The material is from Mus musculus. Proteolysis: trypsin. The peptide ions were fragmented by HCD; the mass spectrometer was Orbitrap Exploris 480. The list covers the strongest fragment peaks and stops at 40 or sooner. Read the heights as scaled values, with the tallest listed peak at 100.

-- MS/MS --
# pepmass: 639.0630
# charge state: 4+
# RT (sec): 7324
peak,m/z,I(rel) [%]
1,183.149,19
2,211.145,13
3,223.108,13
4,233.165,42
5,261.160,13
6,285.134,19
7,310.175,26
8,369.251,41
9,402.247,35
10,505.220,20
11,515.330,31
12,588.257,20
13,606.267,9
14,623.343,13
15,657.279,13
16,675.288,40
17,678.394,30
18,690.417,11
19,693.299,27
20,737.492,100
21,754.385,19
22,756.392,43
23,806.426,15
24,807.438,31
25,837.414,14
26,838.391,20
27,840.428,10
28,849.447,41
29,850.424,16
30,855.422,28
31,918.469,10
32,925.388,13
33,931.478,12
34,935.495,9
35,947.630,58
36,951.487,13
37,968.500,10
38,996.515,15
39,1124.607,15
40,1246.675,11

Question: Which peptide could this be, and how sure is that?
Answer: HFGYTSYSVSNSVKEIMAEIYK
Assignment confidence: firm
Could also be: none close

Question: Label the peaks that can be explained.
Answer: y2 +YK (310.175); y5 +AEI (623.343); y6 +M (754.385); y8 +EI (996.515); y9 +K (1124.607); y13 2+ (756.392); y15 2+ +SV (849.447); b2 +HF (285.134); b4 +GY (505.220); b5 +T (606.267); b6 +S (693.299); y7-NH3 (850.424); y15-H2O 2+ (840.428); b5-H2O (588.257); b6-H2O (675.288); b8-H2O (925.388); b12-NH3 2+ (657.279)

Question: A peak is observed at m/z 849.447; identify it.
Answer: You are looking at y15 2+ at m/z 849.447, which corresponds to the last 15 residues (SVSNSVKEIMAEIYK), charge 2+.